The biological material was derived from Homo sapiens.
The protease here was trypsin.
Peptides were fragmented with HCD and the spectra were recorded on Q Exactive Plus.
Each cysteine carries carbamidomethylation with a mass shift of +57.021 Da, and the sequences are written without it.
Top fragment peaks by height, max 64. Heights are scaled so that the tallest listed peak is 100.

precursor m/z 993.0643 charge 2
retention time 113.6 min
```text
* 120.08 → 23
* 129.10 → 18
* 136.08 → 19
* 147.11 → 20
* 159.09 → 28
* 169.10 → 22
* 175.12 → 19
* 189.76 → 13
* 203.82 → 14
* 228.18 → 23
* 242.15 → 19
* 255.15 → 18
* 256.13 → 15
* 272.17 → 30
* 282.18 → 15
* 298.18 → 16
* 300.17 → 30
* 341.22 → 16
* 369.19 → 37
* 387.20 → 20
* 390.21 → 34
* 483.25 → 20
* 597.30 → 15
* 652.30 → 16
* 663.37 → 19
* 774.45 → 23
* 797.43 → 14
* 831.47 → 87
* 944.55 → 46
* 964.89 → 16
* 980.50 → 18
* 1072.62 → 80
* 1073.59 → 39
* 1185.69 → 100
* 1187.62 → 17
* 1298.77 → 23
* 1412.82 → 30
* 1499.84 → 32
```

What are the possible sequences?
{"WLSVSNIIQLGGTIIGSAR": "secure"}

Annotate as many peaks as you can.
159.09: imm W
175.12: y1+
242.15: internal IQ
272.17: a2+
300.17: b2+
341.22: internal NII
369.19: b3-H2O+
387.20: b3+
390.21: y4+
774.45: y8+
831.47: y9+
944.55: y10+
1072.62: y11+
1185.69: y12+
1298.77: y13+
1412.82: y14+
1499.84: y15+

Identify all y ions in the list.
y1, y4, y8, y9, y10, y11, y12, y13, y14 and y15.